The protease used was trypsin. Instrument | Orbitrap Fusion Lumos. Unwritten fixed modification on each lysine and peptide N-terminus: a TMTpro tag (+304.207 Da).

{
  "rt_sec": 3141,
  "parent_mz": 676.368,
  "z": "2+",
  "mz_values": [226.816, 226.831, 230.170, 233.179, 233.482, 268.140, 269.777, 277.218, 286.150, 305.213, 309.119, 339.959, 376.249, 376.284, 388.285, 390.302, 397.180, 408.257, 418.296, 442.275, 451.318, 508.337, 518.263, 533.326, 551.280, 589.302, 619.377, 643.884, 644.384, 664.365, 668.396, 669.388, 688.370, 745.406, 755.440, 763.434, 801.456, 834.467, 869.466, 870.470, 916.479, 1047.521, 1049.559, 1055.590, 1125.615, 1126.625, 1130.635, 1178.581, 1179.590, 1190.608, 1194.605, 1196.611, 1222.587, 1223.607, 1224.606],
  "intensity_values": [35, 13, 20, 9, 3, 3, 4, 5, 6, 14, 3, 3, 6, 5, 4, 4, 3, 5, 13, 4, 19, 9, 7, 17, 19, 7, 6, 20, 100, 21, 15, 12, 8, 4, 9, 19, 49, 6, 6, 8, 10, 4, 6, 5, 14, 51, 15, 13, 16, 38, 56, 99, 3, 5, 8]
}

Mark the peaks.
518.26 y_4
589.30 y_5 +A
688.37 y_6 +V
801.46 y_7 +L
916.48 y_8 +D
551.28 b_2 +MD
664.37 b_3 +L
763.43 b_4 +V
834.47 b_5 +A
1049.56 b_7 +SQ
286.15 y_2-NH3
408.26 a_1
305.21 tag ion

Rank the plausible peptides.
MDLVASQQR
Certainty: almost certain, 99%

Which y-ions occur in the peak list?
y4, y5, y6, y7 and y8.

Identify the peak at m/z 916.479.
The peak at m/z 916.479 is the ion y_8, which here means the last 8 residues (DLVASQQR), charge 1+.

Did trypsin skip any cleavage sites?
Missed sites: 0.

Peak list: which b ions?
b2, b3, b4, b5 and b7.